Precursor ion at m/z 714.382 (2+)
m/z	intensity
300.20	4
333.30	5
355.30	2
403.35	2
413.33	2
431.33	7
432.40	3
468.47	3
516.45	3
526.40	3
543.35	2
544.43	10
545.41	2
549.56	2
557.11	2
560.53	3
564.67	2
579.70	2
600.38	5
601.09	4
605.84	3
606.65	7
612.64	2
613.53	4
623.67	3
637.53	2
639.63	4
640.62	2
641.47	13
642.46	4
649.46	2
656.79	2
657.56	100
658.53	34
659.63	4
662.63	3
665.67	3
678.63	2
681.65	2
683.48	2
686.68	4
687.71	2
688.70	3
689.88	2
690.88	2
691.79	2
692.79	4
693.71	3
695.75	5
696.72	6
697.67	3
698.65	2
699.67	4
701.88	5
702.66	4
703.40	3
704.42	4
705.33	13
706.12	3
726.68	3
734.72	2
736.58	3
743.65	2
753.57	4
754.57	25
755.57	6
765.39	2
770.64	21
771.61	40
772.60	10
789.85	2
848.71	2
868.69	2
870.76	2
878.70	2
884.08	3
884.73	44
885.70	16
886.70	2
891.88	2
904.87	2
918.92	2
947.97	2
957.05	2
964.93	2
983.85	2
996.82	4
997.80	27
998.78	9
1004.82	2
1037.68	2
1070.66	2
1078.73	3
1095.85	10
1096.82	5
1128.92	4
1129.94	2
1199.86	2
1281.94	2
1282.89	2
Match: LDAMLNIPGAVGEK
ID confidence: 99%
Mods: none; Molecular formula: C62H106N16O20S; Explained intensity: 65%; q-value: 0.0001; Neutral mass: 1426.749 Da; Residues whose order the peaks leave open: L1-D2, A3-M4, G9-A10, G12-E13
Peaks accounted for:
mz,ion
333.30,y3
403.35,a4
431.33,b4
432.40,y4
516.45,a5
526.40,b5-18
544.43,b5
545.41,b5 M+1
560.53,y6
639.63,y7-18
641.47,b6-17
642.46,b6-17 M+1
657.56,y7
705.33,parent-18^2+
743.65,a7
754.57,b7-17
755.57,b7-17 M+1
770.64,y8
771.61,b7
772.60,b7 M+1
868.69,b8
884.73,y9
885.70,y9 M+1
996.82,b10
997.80,y10
998.78,y10 M+1
1078.73,b11-17
1095.85,b11
1096.82,b11 M+1
1199.86,y12
1281.94,b13
1282.89,b13 M+1

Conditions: In terms of species, the sample is from Selaginella moellendorffii. Experimental condition: run type: fraction series; material: green tissue; extract: native protein extract, size exclusion chromatography; fraction: SEC fraction 20. The sample was digested using trypsin. MS used: Orbitrap Fusion Lumos. Fragment tolerance: 0.5 m/z.